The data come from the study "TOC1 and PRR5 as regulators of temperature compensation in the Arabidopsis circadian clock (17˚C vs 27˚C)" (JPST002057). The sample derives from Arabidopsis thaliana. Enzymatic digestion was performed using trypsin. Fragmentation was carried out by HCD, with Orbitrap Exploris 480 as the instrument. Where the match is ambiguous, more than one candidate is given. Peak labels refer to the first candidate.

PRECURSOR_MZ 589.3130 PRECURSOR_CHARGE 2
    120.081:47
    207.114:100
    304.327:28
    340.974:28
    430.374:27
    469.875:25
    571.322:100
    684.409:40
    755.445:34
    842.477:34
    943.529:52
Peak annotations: {"120.081": "immonium F", "207.114": "a2", "571.322": "y5", "684.409": "y6", "755.445": "y7", "842.477": "y8", "943.529": "y9"}
Best candidate: SFTSALPIGER [firm]
PTMs: none
Chemical formula: C52H84N14O17
Calculated mass: 1176.6139 Da
Precursor error: -2.1 ppm
Intensity explained: 79%
Bonds covered: 5 of 10